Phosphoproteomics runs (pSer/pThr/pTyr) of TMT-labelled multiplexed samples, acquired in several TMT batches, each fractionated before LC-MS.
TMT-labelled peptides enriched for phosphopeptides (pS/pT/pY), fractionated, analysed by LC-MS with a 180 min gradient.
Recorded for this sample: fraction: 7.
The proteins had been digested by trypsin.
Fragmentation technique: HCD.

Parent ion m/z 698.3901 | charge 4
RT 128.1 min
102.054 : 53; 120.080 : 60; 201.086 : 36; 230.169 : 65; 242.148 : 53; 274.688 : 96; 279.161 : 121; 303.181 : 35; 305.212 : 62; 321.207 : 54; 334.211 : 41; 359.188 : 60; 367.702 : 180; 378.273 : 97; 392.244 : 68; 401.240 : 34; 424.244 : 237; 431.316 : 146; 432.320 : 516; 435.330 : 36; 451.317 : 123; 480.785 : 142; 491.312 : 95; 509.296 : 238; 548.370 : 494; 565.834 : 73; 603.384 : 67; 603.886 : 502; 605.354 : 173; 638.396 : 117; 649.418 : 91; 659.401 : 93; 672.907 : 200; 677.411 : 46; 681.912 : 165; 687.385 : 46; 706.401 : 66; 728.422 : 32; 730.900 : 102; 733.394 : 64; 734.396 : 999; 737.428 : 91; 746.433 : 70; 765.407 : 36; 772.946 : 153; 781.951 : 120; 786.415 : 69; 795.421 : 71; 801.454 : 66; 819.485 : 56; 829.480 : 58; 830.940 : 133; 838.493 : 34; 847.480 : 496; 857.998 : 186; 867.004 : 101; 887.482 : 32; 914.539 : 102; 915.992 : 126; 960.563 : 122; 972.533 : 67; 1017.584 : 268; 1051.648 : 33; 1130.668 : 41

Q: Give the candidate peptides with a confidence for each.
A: [TMTpro]-SVNEILGLAESS[Phospho]PK[TMTpro]EPK[TMTpro]
Match confidence: 99%

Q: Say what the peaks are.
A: 102.054: imm E, 201.086: int AE, 242.148: int GLA, 274.688: y(2)^2, 305.212: tag ion, 392.244: b(1), 451.317: y(1), 491.312: b(2), 548.370: y(2), 603.886: y(5)^2, 605.354: b(3), 638.396: y(6)-H3PO4^2, 659.401: y(3)-H2O, 677.411: y(3), 681.912: y(7)-H3PO4^2, 687.385: y(6)^2, 706.401: a(4), 730.900: y(7)^2, 734.396: b(4), 746.433: y(8)-H3PO4^2, 781.951: y(9)-H3PO4^2, 786.415: y(8)-H2O^2, 795.421: y(8)^2, 819.485: a(5), 830.940: y(9)^2, 838.493: y(10)-H3PO4^2, 847.480: b(5), 867.004: y(11)-H3PO4^2, 887.482: y(10)^2, 915.992: y(11)^2, 960.563: b(6), 972.533: y(12)^2, 1017.584: b(7), 1130.668: b(8)

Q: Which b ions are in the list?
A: b1, b2, b3, b4, b5, b6, b7 and b8.